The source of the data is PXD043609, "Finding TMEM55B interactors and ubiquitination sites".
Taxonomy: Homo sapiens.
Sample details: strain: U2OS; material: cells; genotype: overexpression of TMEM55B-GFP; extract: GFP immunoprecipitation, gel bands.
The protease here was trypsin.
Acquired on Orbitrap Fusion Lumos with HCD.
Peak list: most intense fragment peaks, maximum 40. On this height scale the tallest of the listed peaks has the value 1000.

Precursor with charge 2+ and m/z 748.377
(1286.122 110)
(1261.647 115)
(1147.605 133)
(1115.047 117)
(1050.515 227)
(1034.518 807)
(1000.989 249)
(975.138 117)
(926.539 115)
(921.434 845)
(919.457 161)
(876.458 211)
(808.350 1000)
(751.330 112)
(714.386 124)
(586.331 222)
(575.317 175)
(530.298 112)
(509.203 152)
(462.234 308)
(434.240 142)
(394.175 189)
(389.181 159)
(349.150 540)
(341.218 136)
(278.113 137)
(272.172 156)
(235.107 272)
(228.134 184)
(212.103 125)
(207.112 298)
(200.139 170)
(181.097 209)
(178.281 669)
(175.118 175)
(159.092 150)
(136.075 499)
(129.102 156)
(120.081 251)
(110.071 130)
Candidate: AYNILIGELDC[Carbamidomethyl]SK
Confidence: confident, 99%
Modified residues: carbamidomethylation on C11
Cleavages seen: 8 of 12
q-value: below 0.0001
Residues whose order the peaks leave open: A1-Y2, E8-L9, C11-K13
Annotated peaks: y3 = 394.18; y4 = 509.20; y6 = 751.33; y7 = 808.35; y8 = 921.43; y9 = 1034.52; y10 = 1147.61; y11 = 1261.65; b2 = 235.11; b3 = 349.15; b4 = 462.23; b5 = 575.32; y1-H2O = 129.10; a2 = 207.11; a4 = 434.24; int NI-CO = 200.14; int NI = 228.13; int YN = 278.11; int NIL = 341.22; Y immonium = 136.08